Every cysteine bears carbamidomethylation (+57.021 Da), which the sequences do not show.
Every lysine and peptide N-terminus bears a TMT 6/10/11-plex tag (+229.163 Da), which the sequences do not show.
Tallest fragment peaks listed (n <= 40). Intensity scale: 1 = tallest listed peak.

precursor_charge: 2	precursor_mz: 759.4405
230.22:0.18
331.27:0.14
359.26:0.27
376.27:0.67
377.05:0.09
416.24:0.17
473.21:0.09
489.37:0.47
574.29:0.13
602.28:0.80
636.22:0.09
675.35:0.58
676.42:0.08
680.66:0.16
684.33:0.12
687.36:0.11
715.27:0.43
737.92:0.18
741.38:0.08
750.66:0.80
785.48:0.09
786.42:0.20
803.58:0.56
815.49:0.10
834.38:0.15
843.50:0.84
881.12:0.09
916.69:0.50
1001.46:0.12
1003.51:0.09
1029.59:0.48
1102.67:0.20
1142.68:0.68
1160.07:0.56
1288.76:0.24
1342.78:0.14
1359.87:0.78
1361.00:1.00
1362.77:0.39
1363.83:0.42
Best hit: EGGEIQWLK
Assignment confidence: 99%
PTMs: only the fixed ones | Monoisotopic mass: 1516.8655 Da | Intensity explained: 63% | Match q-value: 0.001 | From protein: Hect e3 ubiquitin (PAPYR_5914, A0ABQ8UIW6) | Protein's organism: Paratrimastix pyriformis | Observed mass: 1516.866 Da | Residues whose order the peaks leave open: none
Interpreted peaks: {"y1": 376.27, "y2": 489.37, "y3": 675.35, "y4": 803.58, "y5": 916.69, "y7": 1102.67, "b1": 359.26, "b2": 416.24, "b3": 473.21, "b4": 602.28, "b5": 715.27, "b6": 843.50, "b7": 1029.59, "b8": 1142.68, "y4-H2O": 785.48, "y4-NH3": 786.42, "a1": 331.27, "a4": 574.29, "a6": 815.49, "prec-H2O 2+": 750.66, "y3 isotope": 676.42}

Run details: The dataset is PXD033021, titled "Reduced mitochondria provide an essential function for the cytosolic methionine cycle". Source organism: Paratrimastix pyriformis. Conditions of this sample: material: cells; tmt channels: differential centrifugation subcellular fractions (LOPIT). The peptides come from proteins digested with trypsin. How were the spectra acquired? On Orbitrap Fusion, using CID. Fragment tolerance: 0.5 m/z.